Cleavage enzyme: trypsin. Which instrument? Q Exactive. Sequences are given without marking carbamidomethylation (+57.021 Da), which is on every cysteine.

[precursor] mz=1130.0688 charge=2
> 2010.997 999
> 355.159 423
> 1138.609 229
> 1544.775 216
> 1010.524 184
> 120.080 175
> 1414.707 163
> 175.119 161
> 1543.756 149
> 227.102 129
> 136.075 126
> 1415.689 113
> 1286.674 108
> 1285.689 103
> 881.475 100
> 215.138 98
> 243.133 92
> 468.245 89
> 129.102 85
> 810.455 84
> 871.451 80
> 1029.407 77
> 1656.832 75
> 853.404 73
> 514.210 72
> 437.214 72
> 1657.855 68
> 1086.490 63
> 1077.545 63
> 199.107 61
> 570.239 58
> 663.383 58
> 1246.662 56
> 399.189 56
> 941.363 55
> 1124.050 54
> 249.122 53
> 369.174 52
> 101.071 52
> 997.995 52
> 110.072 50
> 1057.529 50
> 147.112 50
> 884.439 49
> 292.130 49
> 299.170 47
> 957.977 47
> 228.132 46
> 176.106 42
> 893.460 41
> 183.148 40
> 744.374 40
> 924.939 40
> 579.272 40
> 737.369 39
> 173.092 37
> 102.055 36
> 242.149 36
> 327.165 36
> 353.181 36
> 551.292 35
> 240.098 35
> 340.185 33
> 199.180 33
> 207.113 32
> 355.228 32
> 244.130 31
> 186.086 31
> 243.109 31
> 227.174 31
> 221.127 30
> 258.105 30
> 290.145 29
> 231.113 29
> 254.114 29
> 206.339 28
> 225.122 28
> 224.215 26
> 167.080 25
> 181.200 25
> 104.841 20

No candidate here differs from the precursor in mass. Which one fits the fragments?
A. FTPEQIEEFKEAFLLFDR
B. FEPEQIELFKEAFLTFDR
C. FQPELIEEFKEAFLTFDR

The answer is A. b and y ion matches: 13 for A, 3 for B and 3 for C.

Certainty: secure
Explained peaks:
y1 175.119
y2 290.145
y3 437.214
y5 663.383
y6 810.455
y7 881.475
y8 1010.524
y9 1138.609
y10 1285.689
y11 1414.707
y12 1543.756
y13 1656.832
y16 2010.997
b2 249.122
y14-NH3^2+ 884.439
b2-H2O 231.113
a2 221.127
internal PEQ 355.159
internal PEQI 468.245
imm. Q 101.071
imm. E 102.055
imm. F 120.080